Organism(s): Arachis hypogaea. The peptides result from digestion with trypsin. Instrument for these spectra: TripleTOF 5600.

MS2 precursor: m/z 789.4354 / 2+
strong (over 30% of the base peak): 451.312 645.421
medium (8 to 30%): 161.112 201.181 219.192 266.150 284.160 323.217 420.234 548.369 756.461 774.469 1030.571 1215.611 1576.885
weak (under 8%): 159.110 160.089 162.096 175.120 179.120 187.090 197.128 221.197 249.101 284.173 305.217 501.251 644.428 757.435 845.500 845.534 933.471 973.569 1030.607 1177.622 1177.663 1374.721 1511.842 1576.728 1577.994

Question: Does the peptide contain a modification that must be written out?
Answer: Yes, the peptide is modified: an iTRAQ 8-plex tag on K13.

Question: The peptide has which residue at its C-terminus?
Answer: K, lysine.

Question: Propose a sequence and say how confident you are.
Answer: LTSVFGGAAEPPK[iTRAQ8plex]
Match probability: 99%

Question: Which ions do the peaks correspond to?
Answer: y3 at 645.421 | y1 at 451.312 | y2 at 548.369 | b3-H2O at 284.160 | y8 at 1030.571 | y4 at 774.469 | y4-H2O at 756.461 | y5 at 845.500 | y9 at 1177.663 | y4-NH3 at 757.435 | y7 at 973.569 | b2-H2O at 197.128 | b10 at 933.471

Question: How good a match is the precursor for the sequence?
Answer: Theoretical m/z 789.4457; mass error -13.0 ppm.